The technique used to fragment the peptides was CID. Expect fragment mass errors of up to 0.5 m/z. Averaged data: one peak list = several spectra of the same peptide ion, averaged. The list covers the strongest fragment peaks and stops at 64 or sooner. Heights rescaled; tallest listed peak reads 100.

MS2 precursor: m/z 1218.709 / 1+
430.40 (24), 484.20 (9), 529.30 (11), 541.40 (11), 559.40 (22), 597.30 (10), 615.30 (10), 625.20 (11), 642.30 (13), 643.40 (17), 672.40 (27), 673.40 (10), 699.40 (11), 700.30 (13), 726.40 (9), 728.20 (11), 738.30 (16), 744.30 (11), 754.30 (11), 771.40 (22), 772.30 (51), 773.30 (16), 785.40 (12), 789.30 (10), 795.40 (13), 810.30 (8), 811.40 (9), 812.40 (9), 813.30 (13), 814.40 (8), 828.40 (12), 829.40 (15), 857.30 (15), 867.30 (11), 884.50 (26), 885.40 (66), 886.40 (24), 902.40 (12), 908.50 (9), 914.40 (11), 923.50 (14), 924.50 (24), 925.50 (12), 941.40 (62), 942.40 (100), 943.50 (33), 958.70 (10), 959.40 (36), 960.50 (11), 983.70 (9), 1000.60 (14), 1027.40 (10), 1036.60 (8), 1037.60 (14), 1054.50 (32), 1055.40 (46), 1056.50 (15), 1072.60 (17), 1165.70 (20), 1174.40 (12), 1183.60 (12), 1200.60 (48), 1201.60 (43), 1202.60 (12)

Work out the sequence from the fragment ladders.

The precursor appears at m/z 1218.709 with charge 1+; its neutral mass is 1217.702 Da.

From a start of water plus a proton (19.018), the y ions read from the C-terminal end:
y ion 430.40: +411.38 = unidentified residues
y ion 559.40: +129.00 = E
y ion 672.40: +113.00 = L/I
y ion 785.40: +113.00 = L/I
y ion 1000.60: +215.20 = possibly K/Q + S, or N + T (order not shown)
Difference between MH+ and the last y ion: 218.11 = possibly A + F, or A + M(+15.99), or C + D, or M + S (order not shown)

Start at 1.007 (a proton) and follow the b series from the N-terminus:
b ion 789.30: +788.29 = unidentified residues
b ion 902.40: +113.10 = L/I
b ion 959.40: +57.00 = G
b ion 1072.60: +113.20 = L/I
The whole peptide (MH+ - H2O) lies 128.10 above the last b ion, matching K/Q

Reading, N- to C-terminus: [218.11][215.20]LLELGL(K/Q) (unresolved stretches are given as masses). Each L may be isoleucine.

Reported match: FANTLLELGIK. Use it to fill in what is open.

218.11 Da is FA, whose residues add up to 218.106.
215.20 Da is NT, whose residues add up to 215.091.
Its calculated mass is 1217.702 Da, and the precursor gives 1217.702.

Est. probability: 0.99
Explained peaks: y4 430.40; b5-18 529.30; y5-18 541.40; y5 559.40; b6-18 642.30; y6 672.40; y6 M+1 673.40; b7-18 771.40; y7 785.40; b7 789.30; b8-18 884.50; b8 902.40; b9-18 941.40; b9 959.40; b9 M+1 960.50; y9 1000.60; b10-18 1054.50; b10 1072.60; prec-18 1200.60